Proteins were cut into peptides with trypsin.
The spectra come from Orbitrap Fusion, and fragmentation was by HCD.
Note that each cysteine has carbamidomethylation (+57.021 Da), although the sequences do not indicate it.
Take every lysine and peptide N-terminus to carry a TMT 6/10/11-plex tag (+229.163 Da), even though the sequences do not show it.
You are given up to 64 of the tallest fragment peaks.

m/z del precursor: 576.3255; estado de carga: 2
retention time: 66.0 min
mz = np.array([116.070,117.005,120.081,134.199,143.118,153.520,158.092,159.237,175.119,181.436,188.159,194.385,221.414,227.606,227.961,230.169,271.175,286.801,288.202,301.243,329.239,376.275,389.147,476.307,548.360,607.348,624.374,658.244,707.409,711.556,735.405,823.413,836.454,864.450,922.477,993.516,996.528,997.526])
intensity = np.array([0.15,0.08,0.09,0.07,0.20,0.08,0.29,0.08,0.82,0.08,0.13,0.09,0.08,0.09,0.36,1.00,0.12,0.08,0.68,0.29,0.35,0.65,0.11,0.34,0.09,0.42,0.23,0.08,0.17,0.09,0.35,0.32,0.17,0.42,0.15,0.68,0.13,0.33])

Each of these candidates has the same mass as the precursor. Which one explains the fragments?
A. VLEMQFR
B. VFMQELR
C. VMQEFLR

Candidate B: VFMQELR. Matched ions (b and y): 3 for A, 8 for B and 5 for C.

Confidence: confident
Ions assigned: imm. F 120.081, y1-NH3 158.092, y1 175.119, tag ion 230.169, y2-NH3 271.175, y2 288.202, a1 301.243, b1 329.239, int. MQE 389.147, b2 476.307, b3 607.348, a4 707.409, b4 735.405, y6 823.413, a5 836.454, b5 864.450